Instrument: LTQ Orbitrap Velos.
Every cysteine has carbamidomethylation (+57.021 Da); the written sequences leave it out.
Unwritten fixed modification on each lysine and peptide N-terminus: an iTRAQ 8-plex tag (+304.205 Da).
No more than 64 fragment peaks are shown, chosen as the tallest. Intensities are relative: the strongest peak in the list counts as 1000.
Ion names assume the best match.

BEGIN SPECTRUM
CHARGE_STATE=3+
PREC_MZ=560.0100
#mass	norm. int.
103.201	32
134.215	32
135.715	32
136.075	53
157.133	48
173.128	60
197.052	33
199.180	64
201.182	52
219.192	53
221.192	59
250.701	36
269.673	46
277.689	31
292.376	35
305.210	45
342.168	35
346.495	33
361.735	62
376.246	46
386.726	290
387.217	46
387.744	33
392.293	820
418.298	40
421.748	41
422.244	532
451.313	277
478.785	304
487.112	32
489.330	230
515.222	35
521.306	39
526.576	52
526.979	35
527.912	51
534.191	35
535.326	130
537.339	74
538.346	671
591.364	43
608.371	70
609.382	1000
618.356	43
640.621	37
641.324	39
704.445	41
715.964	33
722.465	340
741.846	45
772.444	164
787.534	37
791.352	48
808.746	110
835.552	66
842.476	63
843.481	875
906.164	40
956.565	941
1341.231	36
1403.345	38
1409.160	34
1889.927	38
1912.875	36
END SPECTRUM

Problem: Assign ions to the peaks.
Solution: 451.31 -> y1 +K; 538.35 -> y2 +S; 609.38 -> y3 +A; 722.47 -> y4 +I; 361.74 -> y4++; 835.55 -> y5 +L; 376.25 -> b1 +A; 489.33 -> b2 +L; 772.44 -> b5 +PEG; 843.48 -> b6 +A; 956.57 -> b7 +L; 591.36 -> y3-H2O; 704.45 -> y4-H2O; 305.21 -> intact tag

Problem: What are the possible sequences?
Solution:
1. ALPEGALIASK, probability 0.90